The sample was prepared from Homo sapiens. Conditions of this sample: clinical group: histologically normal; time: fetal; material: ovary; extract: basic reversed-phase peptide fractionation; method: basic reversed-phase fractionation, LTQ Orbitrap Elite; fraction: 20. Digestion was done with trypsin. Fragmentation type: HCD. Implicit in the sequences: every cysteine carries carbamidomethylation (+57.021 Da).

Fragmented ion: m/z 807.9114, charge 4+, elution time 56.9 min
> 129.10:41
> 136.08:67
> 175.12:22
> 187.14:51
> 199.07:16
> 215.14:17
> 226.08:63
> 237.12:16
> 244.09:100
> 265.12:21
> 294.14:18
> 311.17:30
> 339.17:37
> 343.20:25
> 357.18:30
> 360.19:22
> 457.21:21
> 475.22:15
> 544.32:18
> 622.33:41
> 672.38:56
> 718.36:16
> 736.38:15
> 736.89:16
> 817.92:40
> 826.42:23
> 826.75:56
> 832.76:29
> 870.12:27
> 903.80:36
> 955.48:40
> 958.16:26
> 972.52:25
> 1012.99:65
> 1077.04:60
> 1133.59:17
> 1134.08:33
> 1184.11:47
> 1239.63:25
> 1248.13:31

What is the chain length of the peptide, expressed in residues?
Number of residues: 27.

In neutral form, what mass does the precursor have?
3227.616 Da; that is (m/z − 1.00728) times 4.

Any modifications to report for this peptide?
The answer is no.

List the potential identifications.
#1 ENLYTIQTLKDFQYIDRDGKDQGVNVR, probability 99%

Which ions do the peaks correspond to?
y1 = 175.12; y5 = 544.32; y6 = 672.38; y9 = 972.52; y11^2 = 622.33; y13^2 = 736.38; y14^2 = 817.92; y16^2 = 955.48; y17^2 = 1012.99; y18^2 = 1077.04; y18^3 = 718.36; y19^2 = 1133.59; y20^2 = 1184.11; y21^2 = 1248.13; y22^3 = 870.12; y23^3 = 903.80; y24^3 = 958.16; b2 = 244.09; b3 = 357.18; y21-NH3^2 = 1239.63; b2-H2O = 226.08; b3-H2O = 339.17; internal TI-CO = 187.14; internal TI = 215.14; internal YT-CO = 237.12; internal YT = 265.12; internal TIQ = 343.20; immonium Y = 136.08; y13^2 M+1 = 736.89; y19^2 M+1 = 1134.08

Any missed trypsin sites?
The missed-cleavage count is 3, with no cut after K10, R17 and K20.

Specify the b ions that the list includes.
b2 and b3.

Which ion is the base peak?
The peak at m/z 244.09 comes from b2, that is, the first 2 residues (EN), charge 1+.

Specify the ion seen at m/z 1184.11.
m/z 1184.11, ion y20^2, the last 20 residues (TLKDFQYIDRDGKDQGVNVR), charge 2+.